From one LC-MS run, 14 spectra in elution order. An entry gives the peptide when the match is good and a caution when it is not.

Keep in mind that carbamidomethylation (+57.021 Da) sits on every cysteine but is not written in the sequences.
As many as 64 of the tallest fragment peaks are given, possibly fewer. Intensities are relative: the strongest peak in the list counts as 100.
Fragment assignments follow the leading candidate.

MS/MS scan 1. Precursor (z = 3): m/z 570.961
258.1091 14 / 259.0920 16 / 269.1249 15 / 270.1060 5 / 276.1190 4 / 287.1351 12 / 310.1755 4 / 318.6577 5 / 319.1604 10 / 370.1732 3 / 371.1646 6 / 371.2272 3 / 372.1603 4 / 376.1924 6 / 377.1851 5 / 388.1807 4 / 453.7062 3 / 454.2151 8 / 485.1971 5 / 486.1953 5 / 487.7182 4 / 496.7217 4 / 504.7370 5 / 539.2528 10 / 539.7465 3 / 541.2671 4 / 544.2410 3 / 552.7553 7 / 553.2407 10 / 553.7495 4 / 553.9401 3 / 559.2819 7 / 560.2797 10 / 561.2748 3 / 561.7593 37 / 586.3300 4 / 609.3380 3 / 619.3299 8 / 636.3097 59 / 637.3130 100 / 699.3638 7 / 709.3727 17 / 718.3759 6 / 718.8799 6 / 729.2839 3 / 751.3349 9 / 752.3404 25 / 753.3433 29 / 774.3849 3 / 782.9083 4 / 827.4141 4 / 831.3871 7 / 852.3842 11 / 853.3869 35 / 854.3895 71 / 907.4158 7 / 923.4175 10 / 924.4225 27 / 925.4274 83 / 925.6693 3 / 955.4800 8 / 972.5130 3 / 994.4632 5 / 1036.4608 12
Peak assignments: y2 at 276.1190, b3 at 371.2272, b6 at 699.3638, b7 at 827.4141, b8 at 955.4800, b11++ at 619.3299, b13++ at 718.3759, y2-H2O at 258.1091, y2-NH3 at 259.0920, b13-H2O++ at 709.3727, b13++ M+1 at 718.8799
Match: KLEQAEQQKGPPTQE (confidence 0.90)
Looks chimeric with: NTATDPYSGGR, charge 2, m/z 569.76; its peaks: b3 at 287.1351, y4 at 376.1924, b4 at 388.1807, y5 at 539.2528, y6 at 636.3097, y7 at 751.3349, y8 at 852.3842, y9 at 923.4175

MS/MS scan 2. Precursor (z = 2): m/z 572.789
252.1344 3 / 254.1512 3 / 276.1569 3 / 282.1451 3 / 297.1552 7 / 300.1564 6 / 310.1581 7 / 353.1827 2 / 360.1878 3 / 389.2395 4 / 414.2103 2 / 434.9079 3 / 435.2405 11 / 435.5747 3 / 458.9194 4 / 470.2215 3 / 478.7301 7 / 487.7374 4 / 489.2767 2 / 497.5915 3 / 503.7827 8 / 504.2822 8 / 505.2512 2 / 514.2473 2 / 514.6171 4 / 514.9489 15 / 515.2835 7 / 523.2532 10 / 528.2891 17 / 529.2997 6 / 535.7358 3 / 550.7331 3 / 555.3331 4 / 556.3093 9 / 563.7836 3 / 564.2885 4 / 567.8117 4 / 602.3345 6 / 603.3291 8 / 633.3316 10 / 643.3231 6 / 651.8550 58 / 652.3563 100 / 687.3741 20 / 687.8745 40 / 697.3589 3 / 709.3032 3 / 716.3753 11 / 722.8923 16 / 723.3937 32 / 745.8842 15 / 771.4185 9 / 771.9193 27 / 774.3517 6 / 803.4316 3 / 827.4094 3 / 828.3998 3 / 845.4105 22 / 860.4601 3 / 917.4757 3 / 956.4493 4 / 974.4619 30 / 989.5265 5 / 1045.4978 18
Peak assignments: y6 at 716.3753, y7 at 845.4105, y8 at 974.4619, y8++ at 487.7374, b3 at 300.1564, b7 at 828.3998, y4-NH3 at 414.2103, y7-H2O at 827.4094, y8-H2O at 956.4493, y8-H2O++ at 478.7301, b3-H2O at 282.1451, prec-H2O++ at 563.7836, prec-H2O++ M+1 at 564.2885
Match: GLEERENAAR (confidence 0.90)

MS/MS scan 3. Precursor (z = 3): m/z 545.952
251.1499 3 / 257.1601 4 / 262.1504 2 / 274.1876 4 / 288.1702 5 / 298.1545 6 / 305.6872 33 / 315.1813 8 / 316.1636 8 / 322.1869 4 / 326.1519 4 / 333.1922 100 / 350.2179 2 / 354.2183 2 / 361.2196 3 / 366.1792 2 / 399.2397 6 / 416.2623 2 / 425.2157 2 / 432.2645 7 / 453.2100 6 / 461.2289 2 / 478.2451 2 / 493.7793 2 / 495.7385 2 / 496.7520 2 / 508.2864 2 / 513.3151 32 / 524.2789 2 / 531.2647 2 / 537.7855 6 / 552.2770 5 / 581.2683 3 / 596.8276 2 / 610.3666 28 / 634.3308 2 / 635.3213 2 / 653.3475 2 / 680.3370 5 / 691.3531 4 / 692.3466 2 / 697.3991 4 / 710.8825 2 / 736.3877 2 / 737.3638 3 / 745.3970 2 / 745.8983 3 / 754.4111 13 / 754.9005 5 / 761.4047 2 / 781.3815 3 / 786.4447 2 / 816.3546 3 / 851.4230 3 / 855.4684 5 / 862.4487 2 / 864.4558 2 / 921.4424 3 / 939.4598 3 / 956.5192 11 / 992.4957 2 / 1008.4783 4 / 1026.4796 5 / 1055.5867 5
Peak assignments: y3 at 416.2623, y4 at 513.3151, y4++ at 257.1601, y5 at 610.3666, y5++ at 305.6872, y6 at 697.3991, y8 at 855.4684, y9 at 956.5192, y10 at 1055.5867, y11++ at 596.8276, y13++ at 710.8825, b6 at 581.2683, b7 at 680.3370, b8 at 781.3815, b10 at 939.4598, b11 at 1026.4796, y3-NH3 at 399.2397, y14-H2O++ at 745.3970, b10-H2O at 921.4424, b10-H2O++ at 461.2289, b11-H2O at 1008.4783, internal LH at 251.1499, internal LHV at 350.2179, internal DLH at 366.1792, internal SDLH at 453.2100, y14-H2O++ M+1 at 745.8983
Match: GASDLHVTTGSPPQLR (confidence 0.99)

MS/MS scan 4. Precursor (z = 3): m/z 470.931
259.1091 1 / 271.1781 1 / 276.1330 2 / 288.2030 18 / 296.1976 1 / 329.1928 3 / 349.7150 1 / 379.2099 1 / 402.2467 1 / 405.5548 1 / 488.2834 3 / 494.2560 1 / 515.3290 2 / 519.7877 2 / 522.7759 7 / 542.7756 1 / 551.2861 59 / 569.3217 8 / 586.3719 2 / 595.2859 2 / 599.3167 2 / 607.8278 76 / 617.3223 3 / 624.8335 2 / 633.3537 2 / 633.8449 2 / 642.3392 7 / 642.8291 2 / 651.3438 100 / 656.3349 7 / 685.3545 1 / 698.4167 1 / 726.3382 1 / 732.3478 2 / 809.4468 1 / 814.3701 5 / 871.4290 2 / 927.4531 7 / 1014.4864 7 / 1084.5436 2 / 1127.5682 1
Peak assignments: y3 at 402.2467, y4 at 515.3290, y5 at 586.3719, y11++ at 607.8278, y11+++ at 405.5548, b7 at 726.3382, y11-NH3++ at 599.3167
Match: VPQSDAQVALLNR (confidence 0.75) / VPQSDAQVALNLR (confidence 0.05) / another sequence or form (confidence 0.20)

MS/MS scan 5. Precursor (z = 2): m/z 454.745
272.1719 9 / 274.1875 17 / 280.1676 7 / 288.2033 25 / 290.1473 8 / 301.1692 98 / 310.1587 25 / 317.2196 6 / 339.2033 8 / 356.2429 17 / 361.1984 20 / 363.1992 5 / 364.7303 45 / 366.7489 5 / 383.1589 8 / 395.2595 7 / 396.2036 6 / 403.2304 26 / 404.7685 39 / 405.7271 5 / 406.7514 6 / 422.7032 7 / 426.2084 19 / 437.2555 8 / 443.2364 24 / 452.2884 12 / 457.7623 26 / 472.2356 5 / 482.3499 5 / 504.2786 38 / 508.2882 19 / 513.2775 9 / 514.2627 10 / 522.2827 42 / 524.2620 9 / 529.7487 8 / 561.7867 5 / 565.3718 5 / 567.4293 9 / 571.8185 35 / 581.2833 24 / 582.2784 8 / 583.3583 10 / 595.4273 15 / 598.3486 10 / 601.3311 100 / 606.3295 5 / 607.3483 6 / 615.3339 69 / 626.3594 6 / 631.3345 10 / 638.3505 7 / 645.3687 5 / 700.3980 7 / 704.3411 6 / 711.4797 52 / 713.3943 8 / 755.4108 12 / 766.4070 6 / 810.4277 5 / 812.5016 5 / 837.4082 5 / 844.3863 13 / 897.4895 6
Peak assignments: y2 at 290.1473, y3 at 403.2304, y4 at 504.2786, y5 at 601.3311, y5++ at 301.1692, y6 at 700.3980, a3 at 280.1676
Match: [-17.0265]-QPVPTLDR (confidence 0.98)

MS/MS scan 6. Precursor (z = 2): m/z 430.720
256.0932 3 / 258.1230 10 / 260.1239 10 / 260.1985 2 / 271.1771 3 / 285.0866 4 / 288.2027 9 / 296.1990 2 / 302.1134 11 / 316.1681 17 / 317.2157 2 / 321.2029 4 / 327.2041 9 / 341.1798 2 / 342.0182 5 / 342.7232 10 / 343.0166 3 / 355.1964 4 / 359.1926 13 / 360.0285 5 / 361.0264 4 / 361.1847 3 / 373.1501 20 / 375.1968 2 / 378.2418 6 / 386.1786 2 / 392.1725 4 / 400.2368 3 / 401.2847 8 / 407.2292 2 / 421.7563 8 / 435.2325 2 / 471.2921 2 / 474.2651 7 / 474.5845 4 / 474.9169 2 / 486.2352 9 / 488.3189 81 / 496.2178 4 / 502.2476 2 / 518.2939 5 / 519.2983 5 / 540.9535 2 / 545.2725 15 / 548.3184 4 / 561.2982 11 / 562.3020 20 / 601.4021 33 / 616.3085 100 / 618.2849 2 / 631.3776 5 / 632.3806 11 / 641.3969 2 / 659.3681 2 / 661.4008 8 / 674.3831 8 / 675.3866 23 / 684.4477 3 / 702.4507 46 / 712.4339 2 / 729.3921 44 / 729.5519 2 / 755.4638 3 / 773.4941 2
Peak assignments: y3 at 359.1926, y4 at 545.2725, y5 at 616.3085, y6 at 729.3921, b3 at 316.1681, b4 at 502.2476, y3-H2O at 341.1798, internal AWD at 373.1501, internal LAWD at 486.2352
Match: MLAWDPK (confidence 0.98)
Looks chimeric with: SATISLLR, charge 2, m/z 430.76; its peaks: b3 at 260.1239, y2 at 288.2027, y3 at 401.2847, y4 at 488.3189, y5 at 601.4021, y6 at 702.4507

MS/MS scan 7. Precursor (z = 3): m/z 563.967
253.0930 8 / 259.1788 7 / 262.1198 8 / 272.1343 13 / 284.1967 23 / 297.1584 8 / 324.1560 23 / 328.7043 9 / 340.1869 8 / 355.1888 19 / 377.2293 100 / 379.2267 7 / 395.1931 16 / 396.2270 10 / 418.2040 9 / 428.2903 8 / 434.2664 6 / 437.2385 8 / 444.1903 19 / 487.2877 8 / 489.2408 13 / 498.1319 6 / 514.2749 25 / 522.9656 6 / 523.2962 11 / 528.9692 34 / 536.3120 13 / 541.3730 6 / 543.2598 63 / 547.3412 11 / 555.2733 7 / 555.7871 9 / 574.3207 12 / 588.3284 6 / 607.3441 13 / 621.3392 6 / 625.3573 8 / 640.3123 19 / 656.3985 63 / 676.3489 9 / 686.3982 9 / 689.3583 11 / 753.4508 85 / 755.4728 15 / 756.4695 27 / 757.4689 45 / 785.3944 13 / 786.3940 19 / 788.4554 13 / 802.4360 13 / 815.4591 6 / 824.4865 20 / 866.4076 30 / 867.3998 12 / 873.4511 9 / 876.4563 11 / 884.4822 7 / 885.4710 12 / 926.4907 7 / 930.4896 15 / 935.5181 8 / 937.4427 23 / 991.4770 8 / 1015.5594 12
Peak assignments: y6 at 656.3985, y6++ at 328.7043, y7 at 753.4508, y7++ at 377.2293, y8 at 824.4865, y11++ at 574.3207, b4 at 396.2270, b5 at 543.2598, b6 at 640.3123, b8 at 866.4076, b9 at 937.4427, y9-H2O at 935.5181, b9-CH4SO at 873.4511, internal LVA at 284.1967, internal PAQ at 297.1584, internal PPE at 324.1560, internal PEL at 340.1869, internal PPEA at 395.1931, internal PPEL at 437.2385, internal PAQM[+15.9949] at 444.1903, internal PPELV at 536.3120, internal PPELVA at 607.3441
Match: VPAQM[+15.9949]PPEAPPELVAK (confidence 0.90)

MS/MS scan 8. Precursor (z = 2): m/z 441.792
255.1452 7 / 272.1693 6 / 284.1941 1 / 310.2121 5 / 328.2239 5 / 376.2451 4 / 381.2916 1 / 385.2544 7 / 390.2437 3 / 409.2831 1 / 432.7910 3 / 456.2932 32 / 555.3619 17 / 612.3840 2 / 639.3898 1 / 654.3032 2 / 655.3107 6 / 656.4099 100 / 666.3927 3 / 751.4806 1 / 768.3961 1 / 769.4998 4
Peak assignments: y2 at 272.1693, y3 at 385.2544, y4 at 456.2932, y5 at 555.3619, y6 at 656.4099, y7 at 769.4998, b3 at 328.2239, y2-NH3 at 255.1452, y7-H2O at 751.4806, y7-H2O++ at 376.2451, b3-H2O at 310.2121, b4-H2O at 409.2831, prec-H2O++ at 432.7910
Match: LITVALPR (confidence 0.99)

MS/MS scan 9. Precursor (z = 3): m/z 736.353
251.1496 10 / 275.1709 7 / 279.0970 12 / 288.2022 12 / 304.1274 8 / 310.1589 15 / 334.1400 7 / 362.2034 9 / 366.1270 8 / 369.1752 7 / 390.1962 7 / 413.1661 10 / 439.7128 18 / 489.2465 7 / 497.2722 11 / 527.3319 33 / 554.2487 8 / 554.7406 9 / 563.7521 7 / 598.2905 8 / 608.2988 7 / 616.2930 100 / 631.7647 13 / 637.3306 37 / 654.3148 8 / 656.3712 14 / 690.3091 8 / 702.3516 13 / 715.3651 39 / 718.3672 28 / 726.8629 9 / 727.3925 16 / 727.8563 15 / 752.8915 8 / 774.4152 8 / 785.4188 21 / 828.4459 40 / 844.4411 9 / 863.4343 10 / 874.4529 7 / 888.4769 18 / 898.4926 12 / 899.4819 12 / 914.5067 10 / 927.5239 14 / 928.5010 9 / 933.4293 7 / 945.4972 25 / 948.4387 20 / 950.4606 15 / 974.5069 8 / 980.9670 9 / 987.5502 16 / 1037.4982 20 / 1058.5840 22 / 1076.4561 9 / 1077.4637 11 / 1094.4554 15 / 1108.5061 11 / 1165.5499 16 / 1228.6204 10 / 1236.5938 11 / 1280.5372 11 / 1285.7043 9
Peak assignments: y4 at 390.1962, y6 at 616.2930, y7 at 715.3651, y8 at 828.4459, y9 at 927.5239, b3 at 334.1400, b10 at 1094.4554, b11 at 1280.5372, b12++ at 690.3091, y6-H2O at 598.2905, y16-NH3++ at 863.4343, b10-H2O at 1076.4561, b11-H2O++ at 631.7647, internal PEGE at 413.1661, b10-H2O M+1 at 1077.4637
Match: GEFMKDNQGSWVLVPEGEGK (confidence 0.90)
Looks chimeric with: SFAGASSDMLDTIR, charge 2, m/z 735.85; its peaks: y2 at 288.2022, y8 at 950.4606, y9 at 1037.4982, y11 at 1165.5499, y12 at 1236.5938

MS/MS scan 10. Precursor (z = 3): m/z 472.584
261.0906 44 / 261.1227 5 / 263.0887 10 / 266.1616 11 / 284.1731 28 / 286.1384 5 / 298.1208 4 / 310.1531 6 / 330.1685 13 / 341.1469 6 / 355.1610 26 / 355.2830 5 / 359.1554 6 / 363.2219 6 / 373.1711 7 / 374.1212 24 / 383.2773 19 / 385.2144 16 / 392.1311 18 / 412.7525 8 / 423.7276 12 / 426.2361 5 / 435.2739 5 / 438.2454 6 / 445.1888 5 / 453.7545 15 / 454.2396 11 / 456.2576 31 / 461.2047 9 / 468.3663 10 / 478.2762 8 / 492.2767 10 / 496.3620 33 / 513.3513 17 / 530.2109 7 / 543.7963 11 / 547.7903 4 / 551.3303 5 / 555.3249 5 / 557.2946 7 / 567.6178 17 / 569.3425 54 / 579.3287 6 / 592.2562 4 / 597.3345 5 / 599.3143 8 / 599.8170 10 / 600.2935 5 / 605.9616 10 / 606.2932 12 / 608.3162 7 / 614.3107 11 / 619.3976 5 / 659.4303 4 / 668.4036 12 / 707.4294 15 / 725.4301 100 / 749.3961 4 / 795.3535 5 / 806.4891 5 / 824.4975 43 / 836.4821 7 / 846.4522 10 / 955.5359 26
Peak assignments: y2 at 284.1731, y3 at 385.2144, y4 at 456.2576, y5 at 569.3425, y6 at 668.4036, y7 at 725.4301, y7++ at 363.2219, y8 at 824.4975, y8++ at 412.7525, y9 at 955.5359, y9++ at 478.2762, y10++ at 543.7963, y11++ at 608.3162, b3 at 330.1685, b4 at 461.2047, b5 at 592.2562, y2-H2O at 266.1616, y4-H2O at 438.2454, y5-H2O at 551.3303, y7-H2O at 707.4294, y8-H2O at 806.4891, y11-H2O++ at 599.3143, internal EM at 261.0906, internal MM at 263.0887, internal ATH at 310.1531, internal EMM-H2O at 374.1212, internal EMM at 392.1311, y11-H2O++ M+1 at 599.8170
Match: SLEMMVGVLATHK (confidence 0.99)

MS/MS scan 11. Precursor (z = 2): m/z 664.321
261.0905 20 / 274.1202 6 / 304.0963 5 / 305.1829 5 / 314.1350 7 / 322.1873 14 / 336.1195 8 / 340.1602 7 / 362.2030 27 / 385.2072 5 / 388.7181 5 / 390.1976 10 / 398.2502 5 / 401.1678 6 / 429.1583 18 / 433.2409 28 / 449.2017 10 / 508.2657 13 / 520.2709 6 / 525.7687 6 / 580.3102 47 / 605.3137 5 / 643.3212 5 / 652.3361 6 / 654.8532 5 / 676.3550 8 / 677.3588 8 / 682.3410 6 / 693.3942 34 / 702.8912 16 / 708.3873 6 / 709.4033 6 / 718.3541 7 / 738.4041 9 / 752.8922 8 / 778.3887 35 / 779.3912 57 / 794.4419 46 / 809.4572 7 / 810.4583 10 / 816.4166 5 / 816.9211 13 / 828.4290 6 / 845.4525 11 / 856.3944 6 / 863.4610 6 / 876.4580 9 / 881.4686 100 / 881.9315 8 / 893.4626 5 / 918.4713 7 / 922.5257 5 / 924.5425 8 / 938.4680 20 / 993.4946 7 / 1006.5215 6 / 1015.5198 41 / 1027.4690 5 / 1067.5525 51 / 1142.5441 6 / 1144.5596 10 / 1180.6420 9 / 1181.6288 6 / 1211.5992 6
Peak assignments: y3 at 305.1829, y4 at 362.2030, y5 at 433.2409, y6 at 580.3102, y7 at 693.3942, y8 at 794.4419, y9 at 881.4686, y10 at 1067.5525, b2 at 261.0905, y8-H2O++ at 388.7181, y9-H2O at 863.4610, y10-NH3++ at 525.7687, b3-H2O at 429.1583, internal WS at 274.1202
Match: EMWSTLFAGASK (confidence 0.99)

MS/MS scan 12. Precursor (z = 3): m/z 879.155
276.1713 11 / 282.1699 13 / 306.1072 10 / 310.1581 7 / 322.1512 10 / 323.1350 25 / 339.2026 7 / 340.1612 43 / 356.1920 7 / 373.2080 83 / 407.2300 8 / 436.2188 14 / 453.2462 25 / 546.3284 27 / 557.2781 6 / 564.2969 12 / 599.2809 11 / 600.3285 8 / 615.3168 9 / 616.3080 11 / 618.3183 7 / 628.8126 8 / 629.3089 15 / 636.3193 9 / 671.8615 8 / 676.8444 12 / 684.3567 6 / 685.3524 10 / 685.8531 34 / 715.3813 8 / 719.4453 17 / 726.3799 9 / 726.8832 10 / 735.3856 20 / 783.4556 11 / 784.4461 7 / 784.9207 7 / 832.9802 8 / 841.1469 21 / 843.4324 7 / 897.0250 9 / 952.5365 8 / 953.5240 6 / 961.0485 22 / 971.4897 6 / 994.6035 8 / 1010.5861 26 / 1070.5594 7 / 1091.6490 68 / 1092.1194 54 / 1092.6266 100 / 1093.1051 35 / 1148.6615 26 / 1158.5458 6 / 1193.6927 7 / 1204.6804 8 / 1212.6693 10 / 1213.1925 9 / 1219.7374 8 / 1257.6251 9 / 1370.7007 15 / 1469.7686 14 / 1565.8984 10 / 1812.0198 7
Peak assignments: y3 at 373.2080, y6 at 600.3285, y8 at 784.4461, y10 at 994.6035, y11 at 1091.6490, y11++ at 546.3284, y12 at 1219.7374, y16 at 1565.8984, y16++ at 783.4556, y17++ at 832.9802, y18++ at 897.0250, y19++ at 961.0485, y20++ at 1010.5861, y21++ at 1092.1194, y22++ at 1148.6615, y23++ at 1212.6693, y24+++ at 841.1469, b3 at 340.1612, b4 at 453.2462, b5 at 616.3080, b6 at 715.3813, b7 at 843.4324, b8 at 971.4897, b9 at 1070.5594, y19-NH3++ at 952.5365, b3-H2O at 322.1512, b3-NH3 at 323.1350, b4-NH3 at 436.2188, b5-NH3 at 599.2809, b18-NH3++ at 953.5240, internal FK at 276.1713, internal PQL at 339.2026, internal VQQ at 356.1920, y21++ M+1 at 1092.6266
Match: NPQLYVQQVGAAFKPPLALGAVPEK (confidence 0.99)

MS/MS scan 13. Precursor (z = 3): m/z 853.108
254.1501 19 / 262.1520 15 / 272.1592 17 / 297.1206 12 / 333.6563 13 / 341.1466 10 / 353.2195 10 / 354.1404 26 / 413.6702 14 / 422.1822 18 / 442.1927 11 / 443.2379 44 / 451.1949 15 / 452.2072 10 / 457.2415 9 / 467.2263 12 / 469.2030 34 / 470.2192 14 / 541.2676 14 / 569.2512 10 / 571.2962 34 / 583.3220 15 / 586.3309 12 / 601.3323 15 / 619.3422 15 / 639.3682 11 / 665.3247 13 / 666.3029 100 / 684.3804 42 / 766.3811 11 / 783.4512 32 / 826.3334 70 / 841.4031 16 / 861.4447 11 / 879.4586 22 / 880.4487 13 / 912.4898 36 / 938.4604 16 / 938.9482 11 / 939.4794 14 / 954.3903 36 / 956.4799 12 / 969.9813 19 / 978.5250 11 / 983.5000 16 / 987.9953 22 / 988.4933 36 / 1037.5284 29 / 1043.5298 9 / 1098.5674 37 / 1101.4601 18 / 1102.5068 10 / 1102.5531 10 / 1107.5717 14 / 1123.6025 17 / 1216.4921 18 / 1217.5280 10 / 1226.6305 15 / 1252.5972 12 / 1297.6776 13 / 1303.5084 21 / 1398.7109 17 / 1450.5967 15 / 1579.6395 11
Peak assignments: y5 at 443.2379, y6 at 571.2962, y7 at 684.3804, y8 at 783.4512, y9 at 912.4898, y10 at 1098.5674, y11 at 1226.6305, y12 at 1297.6776, y13 at 1398.7109, y18++ at 969.9813, y19++ at 1043.5298, b3 at 272.1592, b6 at 619.3422, y10-NH3++ at 541.2676, b3-H2O at 254.1501, b4-H2O at 353.2195, b6-H2O at 601.3323, internal PSEQ at 442.1927
Match: GLTVTFPSEQVTAQWEVLQGGGPR (confidence 0.99)
Looks chimeric with: GGPEGAPVTIVEFSDFQCPFCSR, charge 3, m/z 853.05; its peaks: y2 at 262.1520, b4 at 341.1466, y3 at 422.1822, b6 at 469.2030, y4 at 569.2512, b8 at 665.3247, y5 at 666.3029, y6 at 826.3334, b10 at 879.4586, y7 at 954.3903, b11 at 978.5250, y8 at 1101.4601, b12 at 1107.5717, y9 at 1216.4921, y11 at 1450.5967, y12 at 1579.6395

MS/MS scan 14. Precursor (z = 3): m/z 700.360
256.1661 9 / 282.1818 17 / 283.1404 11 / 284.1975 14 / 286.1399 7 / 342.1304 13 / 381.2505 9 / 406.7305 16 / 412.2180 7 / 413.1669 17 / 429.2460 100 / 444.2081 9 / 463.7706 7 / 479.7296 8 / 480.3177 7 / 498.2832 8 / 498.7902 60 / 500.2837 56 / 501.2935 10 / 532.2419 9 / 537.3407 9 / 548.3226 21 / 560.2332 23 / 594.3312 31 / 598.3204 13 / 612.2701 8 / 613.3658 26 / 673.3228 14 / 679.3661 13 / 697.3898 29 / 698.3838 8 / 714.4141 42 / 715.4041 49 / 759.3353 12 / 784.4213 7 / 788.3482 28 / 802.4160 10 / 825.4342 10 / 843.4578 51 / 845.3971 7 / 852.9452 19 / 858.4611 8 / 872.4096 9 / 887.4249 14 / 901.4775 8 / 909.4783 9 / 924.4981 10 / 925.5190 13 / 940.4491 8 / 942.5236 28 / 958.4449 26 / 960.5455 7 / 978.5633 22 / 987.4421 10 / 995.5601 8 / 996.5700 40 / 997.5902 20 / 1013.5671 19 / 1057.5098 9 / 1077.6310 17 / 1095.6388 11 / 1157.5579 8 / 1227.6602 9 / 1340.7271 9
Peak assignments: y4 at 429.2460, y5 at 500.2837, y6 at 613.3658, y7 at 714.4141, y8 at 843.4578, y9 at 942.5236, y10 at 1013.5671, y12 at 1227.6602, y13 at 1340.7271, b6 at 612.2701, b7 at 759.3353, b8 at 872.4096, b9 at 987.4421, b11 at 1157.5579, y4-NH3 at 412.2180, y7-NH3 at 697.3898, y8-H2O at 825.4342, y10-H2O at 995.5601, y10-H2O++ at 498.2832, internal LAP at 282.1818, internal APN at 283.1404, internal DVA at 286.1399, internal PDE at 342.1304, internal PDEA at 413.1669, internal PDEAF at 560.2332, internal PDEAFI at 673.3228
Match: AQPDEAFIDVAVETLAPNAK (confidence 0.99)

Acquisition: The sample analysed here came from Myxococcus xanthus. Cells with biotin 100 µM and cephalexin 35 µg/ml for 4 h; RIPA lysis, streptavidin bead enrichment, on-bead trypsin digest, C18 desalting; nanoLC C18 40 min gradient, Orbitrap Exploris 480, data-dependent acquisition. Sample details: material: cells; treatment: biotin 100 µM and cephalexin 35 µg/ml; time: 4 h; medium: 1% CTT liquid medium; extract: streptavidin enrichment of biotinylated proteins, on-bead tryptic digest. Enzyme: trypsin. The spectra come from Orbitrap Exploris 480, and fragmentation was by HCD.